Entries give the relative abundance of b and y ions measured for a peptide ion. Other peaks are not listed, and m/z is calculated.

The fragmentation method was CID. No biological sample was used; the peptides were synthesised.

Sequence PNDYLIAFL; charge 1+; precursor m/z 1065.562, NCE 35
* 327.130:16 [b3+]
* 463.292:2 [y4+]
* 490.193:13 [b4+]
* 576.376:5 [y5+]
* 603.277:31 [b5+]
* 716.361:51 [b6+]
* 739.439:1 [y6+]
* 787.398:61 [b7+]
* 934.467:100 [b8+]

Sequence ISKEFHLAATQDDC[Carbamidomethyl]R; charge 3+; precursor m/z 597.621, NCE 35
* 175.119:3 [y1+]
* 201.123:8 [b2+]
* 283.105:2 [y4++]
* 329.218:5 [b3+]
* 335.150:86 [y2+]
* 347.135:7 [y5++]
* 371.698:14 [b6++]
* 397.659:19 [y6++]
* 428.240:42 [b7++]
* 433.177:5 [y7++]
* 450.177:31 [y3+]
* 458.261:19 [b4+]
* 463.758:46 [b8++]
* 468.696:12 [y8++]
* 499.277:36 [b9++]
* 525.238:36 [y9++]
* 549.801:22 [b10++]
* 565.203:75 [y4+]
* 605.329:8 [b5+]
* 613.830:15 [b11++]
* 667.301:24 [y11++]
* 671.344:24 [b12++]
* 693.262:44 [y5+]
* 728.857:100 [b13++]
* 731.823:22 [y12++]
* 742.388:47 [b6+]
* 794.310:56 [y6+]
* 795.870:71 [y13++]
* 808.872:5 [b14++]
* 839.386:61 [y14++]
* 855.472:8 [b7+]
* 865.347:59 [y7+]
* 926.509:8 [b8+]
* 936.384:44 [y8+]
* 997.547:8 [b9+]
* 1049.468:14 [y9+]
* 1098.594:3 [b10+]

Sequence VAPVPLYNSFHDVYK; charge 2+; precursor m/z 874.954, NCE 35
* 268.166:2 [b3+]
* 310.176:3 [y2+]
* 367.234:9 [b4+]
* 409.245:3 [y3+]
* 524.271:5 [y4+]
* 577.371:2 [b6+]
* 586.772:3 [y9++]
* 661.330:5 [y5+]
* 691.841:78 [y11++]
* 740.434:5 [b7+]
* 741.375:3 [y12++]
* 789.901:100 [y13++]
* 801.901:2 [b14++]
* 808.399:2 [y6+]
* 825.420:17 [y14++]
* 854.477:5 [b8+]
* 895.431:5 [y7+]
* 1009.474:9 [y8+]
* 1088.578:2 [b10+]
* 1172.537:11 [y9+]
* 1225.636:5 [b11+]
* 1285.621:3 [y10+]
* 1340.663:3 [b12+]
* 1382.674:86 [y11+]
* 1439.732:3 [b13+]
* 1481.742:2 [y12+]
* 1578.795:2 [y13+]

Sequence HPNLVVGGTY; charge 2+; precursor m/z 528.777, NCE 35
* 182.081:52 [y1+]
* 235.119:10 [b2+]
* 283.129:22 [y2+]
* 330.695:1 [b6++]
* 340.150:11 [y3+]
* 359.206:3 [b7++]
* 387.716:5 [b8++]
* 397.172:37 [y4+]
* 438.240:53 [b9++]
* 462.246:8 [b4+]
* 496.240:82 [y5+]
* 561.314:70 [b5+]
* 595.309:10 [y6+]
* 660.383:100 [b6+]
* 717.404:23 [b7+]
* 774.426:33 [b8+]
* 822.436:5 [y8+]
* 875.473:71 [b9+]

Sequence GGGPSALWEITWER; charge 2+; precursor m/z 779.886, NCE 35
* 304.162:8 [y2+]
* 356.156:3 [b5+]
* 427.194:11 [b6+]
* 490.241:28 [y3+]
* 540.278:22 [b7+]
* 591.289:47 [y4+]
* 694.354:20 [y11++]
* 704.373:27 [y5+]
* 722.865:17 [y12++]
* 726.357:18 [b8+]
* 751.375:3 [y13++]
* 833.415:52 [y6+]
* 855.400:11 [b9+]
* 968.484:27 [b10+]
* 1019.495:100 [y7+]
* 1069.531:19 [b11+]
* 1132.579:59 [y8+]
* 1203.616:10 [y9+]
* 1255.611:5 [b12+]
* 1290.648:2 [y10+]
* 1384.653:6 [b13+]

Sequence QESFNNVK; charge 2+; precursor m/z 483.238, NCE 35
* 147.113:1 [y1+]
* 246.181:2 [y2+]
* 258.108:1 [b2+]
* 354.687:8 [y6++]
* 360.224:4 [y3+]
* 474.267:100 [y4+]
* 621.336:3 [y5+]
* 708.367:6 [y6+]

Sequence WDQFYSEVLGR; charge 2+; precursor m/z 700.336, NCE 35
* 232.140:27 [y2+]
* 287.171:2 [y5++]
* 302.114:10 [b2+]
* 330.687:3 [y6++]
* 345.224:37 [y3+]
* 412.219:6 [y7++]
* 430.172:30 [b3+]
* 444.293:31 [y4+]
* 485.753:6 [y8++]
* 549.783:21 [y9++]
* 573.336:27 [y5+]
* 577.241:34 [b4+]
* 607.296:15 [y10++]
* 660.367:91 [y6+]
* 740.304:33 [b5+]
* 823.431:100 [y7+]
* 827.336:16 [b6+]
* 956.378:18 [b7+]
* 970.499:77 [y8+]
* 1055.447:12 [b8+]
* 1098.558:30 [y9+]
* 1168.531:24 [b9+]
* 1213.585:15 [y10+]
* 1225.552:4 [b10+]

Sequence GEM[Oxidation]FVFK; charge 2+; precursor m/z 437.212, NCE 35
* 147.113:12 [y1+]
* 187.071:29 [b2+]
* 270.663:2 [y4++]
* 294.181:43 [y2+]
* 334.107:30 [b3+]
* 344.180:20 [y5++]
* 393.250:17 [y3+]
* 408.702:29 [y6++]
* 481.175:6 [b4+]
* 540.318:38 [y4+]
* 580.244:27 [b5+]
* 687.353:100 [y5+]
* 727.312:24 [b6+]

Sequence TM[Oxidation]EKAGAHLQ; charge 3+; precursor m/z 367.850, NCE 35
* 147.076:31 [y1+]
* 249.090:16 [b2+]
* 253.618:3 [b4++]
* 260.160:17 [y2+]
* 263.143:5 [y5++]
* 289.136:6 [b5++]
* 298.661:12 [y6++]
* 317.647:5 [b6++]
* 353.165:33 [b7++]
* 378.133:5 [b3+]
* 397.219:3 [y3+]
* 421.695:38 [b8++]
* 427.230:72 [y8++]
* 468.257:14 [y4+]
* 478.237:100 [b9++]
* 500.748:91 [y9++]
* 506.228:6 [b4+]
* 525.278:27 [y5+]
* 596.315:11 [y6+]

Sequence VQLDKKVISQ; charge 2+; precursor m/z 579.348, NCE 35
* 228.134:40 [b2+]
* 234.108:30 [y2+]
* 287.682:1 [y5++]
* 292.674:1 [b5++]
* 341.218:8 [b3+]
* 347.193:7 [y3+]
* 351.729:4 [y6++]
* 356.721:5 [b6++]
* 406.255:2 [b7++]
* 409.243:2 [y7++]
* 446.261:6 [y4+]
* 456.245:28 [b4+]
* 462.797:7 [b8++]
* 465.785:46 [y8++]
* 506.314:68 [b9++]
* 529.814:43 [y9++]
* 574.356:7 [y5+]
* 584.340:7 [b5+]
* 702.451:37 [y6+]
* 712.435:16 [b6+]
* 811.504:29 [b7+]
* 817.478:38 [y7+]
* 924.588:63 [b8+]
* 930.562:100 [y8+]
* 1011.620:63 [b9+]